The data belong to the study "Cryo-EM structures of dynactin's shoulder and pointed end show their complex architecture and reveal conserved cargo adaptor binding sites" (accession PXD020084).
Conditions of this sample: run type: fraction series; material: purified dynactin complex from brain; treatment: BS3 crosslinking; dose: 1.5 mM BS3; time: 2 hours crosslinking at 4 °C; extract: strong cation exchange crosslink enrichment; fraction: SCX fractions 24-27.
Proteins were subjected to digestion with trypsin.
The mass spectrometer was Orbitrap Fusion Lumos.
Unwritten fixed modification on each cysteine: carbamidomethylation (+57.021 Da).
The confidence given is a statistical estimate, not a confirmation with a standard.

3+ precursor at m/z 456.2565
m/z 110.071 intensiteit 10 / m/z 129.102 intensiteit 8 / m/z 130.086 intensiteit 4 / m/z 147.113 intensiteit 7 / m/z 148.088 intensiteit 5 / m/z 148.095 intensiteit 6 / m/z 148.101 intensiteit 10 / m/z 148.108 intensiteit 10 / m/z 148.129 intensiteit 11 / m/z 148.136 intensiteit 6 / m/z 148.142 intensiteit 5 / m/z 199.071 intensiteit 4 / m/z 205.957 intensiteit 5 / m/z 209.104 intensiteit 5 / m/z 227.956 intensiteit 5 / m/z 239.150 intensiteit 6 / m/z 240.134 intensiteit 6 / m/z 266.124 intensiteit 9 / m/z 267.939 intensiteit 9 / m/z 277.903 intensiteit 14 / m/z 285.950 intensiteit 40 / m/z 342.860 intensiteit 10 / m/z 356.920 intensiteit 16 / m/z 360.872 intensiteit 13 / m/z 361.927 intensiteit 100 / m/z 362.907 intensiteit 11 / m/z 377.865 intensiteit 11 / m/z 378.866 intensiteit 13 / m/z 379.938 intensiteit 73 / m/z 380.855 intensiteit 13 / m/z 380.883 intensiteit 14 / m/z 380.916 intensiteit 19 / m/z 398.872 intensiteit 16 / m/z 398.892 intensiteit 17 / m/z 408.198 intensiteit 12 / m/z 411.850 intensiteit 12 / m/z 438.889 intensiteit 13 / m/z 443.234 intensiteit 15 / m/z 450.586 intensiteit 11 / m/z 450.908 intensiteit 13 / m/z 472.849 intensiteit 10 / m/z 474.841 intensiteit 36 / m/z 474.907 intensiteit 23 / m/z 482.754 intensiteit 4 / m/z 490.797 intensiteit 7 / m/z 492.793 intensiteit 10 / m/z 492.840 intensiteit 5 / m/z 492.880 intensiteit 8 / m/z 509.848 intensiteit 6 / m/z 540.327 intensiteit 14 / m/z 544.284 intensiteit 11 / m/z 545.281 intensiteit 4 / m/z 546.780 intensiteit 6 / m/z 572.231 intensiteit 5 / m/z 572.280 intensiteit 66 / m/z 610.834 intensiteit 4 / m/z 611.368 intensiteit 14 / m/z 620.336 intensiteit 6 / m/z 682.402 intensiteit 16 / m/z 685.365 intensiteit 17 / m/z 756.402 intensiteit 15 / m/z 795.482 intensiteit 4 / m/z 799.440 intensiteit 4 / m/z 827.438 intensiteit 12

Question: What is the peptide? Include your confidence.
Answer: RAQSELAAHQKK (confidence 99%)

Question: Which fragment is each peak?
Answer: {"y1": 147.113, "y4": 540.327, "y5": 611.368, "y6": 682.402, "y7": 795.482, "b4": 443.234, "b5": 572.280, "b6": 685.365, "b7": 756.402, "b8": 827.438, "b9++": 482.754, "b10++": 546.780, "b11++": 610.834, "y1-H2O": 129.102, "y1-NH3": 130.086, "a5": 544.284, "a8": 799.440, "p-NH3+++": 450.586, "internal-AAHQ": 408.198, "imm(H)": 110.071}